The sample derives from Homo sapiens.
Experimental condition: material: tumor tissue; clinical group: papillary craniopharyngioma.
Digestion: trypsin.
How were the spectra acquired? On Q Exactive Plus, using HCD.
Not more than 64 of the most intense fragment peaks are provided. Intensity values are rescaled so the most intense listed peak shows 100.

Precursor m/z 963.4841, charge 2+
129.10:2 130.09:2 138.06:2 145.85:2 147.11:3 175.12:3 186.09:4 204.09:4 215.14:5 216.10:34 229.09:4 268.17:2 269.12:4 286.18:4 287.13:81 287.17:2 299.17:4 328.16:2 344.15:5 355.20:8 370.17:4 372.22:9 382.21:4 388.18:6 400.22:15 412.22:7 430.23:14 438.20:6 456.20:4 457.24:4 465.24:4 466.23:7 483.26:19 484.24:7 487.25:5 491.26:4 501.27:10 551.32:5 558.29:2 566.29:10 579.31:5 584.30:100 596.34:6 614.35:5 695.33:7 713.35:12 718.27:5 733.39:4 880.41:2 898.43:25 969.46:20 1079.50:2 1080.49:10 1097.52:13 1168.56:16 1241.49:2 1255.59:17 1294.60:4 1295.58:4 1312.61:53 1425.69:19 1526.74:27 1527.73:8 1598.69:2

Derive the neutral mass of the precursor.
The neutral mass is 1924.954 Da, from (m/z − 1.00728) × 2.

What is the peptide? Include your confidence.
TNAITLGSAQAGQEPGPGEK, secure

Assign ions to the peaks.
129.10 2 y1-H2O
130.09 2 y1-NH3
138.06 2 ?
145.85 2 ?
147.11 3 y1
175.12 3 ?
186.09 4 NA internal
204.09 4 ?
215.14 5 IT internal
216.10 34 b2
229.09 4 ?
268.17 2 AIT-H2O internal
269.12 4 b3-H2O
286.18 4 AIT internal
287.13 81 b3
287.17 2 ?
299.17 4 NAI internal
328.16 2 AQAG internal
344.15 5 GSAQ internal
355.20 8 ?
370.17 4 ?
372.22 9 a4
382.21 4 b4-H2O
388.18 6 ?
400.22 15 b4
412.22 7 y4-H2O
430.23 14 y4
438.20 6 PGPGE internal
456.20 4 ?
457.24 4 ?
465.24 4 ?
466.23 7 ?
483.26 19 b5-H2O
484.24 7 b5-NH3
487.25 5 y5
491.26 4 ?
501.27 10 b5
551.32 5 ?
558.29 2 ?
566.29 10 y6-H2O
579.31 5 ?
584.30 100 y6
596.34 6 b6-H2O
614.35 5 b6
695.33 7 y7-H2O
713.35 12 y7
718.27 5 ?
733.39 4 ?
880.41 2 y9-H2O
898.43 25 y9
969.46 20 y10
1079.50 2 ?
1080.49 10 y11-NH3
1097.52 13 y11
1168.56 16 y12
1241.49 2 ?
1255.59 17 y13
1294.60 4 y14-H2O
1295.58 4 y14-NH3
1312.61 53 y14
1425.69 19 y15
1526.74 27 y16
1527.73 8 ?
1598.69 2 ?

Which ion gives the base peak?
Assignment for m/z 584.30: y6, i.e. the last 6 residues (PGPGEK), charge 1+.